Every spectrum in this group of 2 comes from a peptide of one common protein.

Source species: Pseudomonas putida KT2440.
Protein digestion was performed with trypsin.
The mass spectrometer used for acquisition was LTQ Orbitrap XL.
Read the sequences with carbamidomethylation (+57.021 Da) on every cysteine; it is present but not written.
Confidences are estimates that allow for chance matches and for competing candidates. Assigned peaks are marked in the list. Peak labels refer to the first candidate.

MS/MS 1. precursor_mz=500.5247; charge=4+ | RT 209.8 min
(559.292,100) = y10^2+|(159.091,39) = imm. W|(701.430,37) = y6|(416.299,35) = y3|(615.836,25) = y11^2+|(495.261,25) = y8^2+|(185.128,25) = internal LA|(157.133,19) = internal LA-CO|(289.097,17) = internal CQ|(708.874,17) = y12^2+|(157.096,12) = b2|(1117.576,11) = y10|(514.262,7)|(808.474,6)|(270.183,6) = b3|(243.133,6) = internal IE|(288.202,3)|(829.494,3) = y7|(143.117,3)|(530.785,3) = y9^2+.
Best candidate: GVLAIEWLGACQGLDLRK (high, 99%)

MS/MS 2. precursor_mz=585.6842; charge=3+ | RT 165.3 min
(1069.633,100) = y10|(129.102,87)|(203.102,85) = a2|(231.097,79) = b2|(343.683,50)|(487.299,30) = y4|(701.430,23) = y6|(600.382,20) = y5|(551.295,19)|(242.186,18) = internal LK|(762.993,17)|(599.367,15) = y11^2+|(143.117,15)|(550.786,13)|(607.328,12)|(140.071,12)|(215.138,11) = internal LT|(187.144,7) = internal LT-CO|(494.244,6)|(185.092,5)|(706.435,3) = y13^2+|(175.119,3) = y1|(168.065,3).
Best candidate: TELTLKPGTLTLAQLR (high, 99%)

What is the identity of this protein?
Histidine ammonia-lyase (hutH, Q88CZ7).

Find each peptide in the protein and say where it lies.
TELTLKPGTLTLAQLR (2-17), GVLAIEWLGACQGLDLRK (437-454).

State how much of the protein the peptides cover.
Residues covered: 34; residues in the protein: 510; coverage: 7%.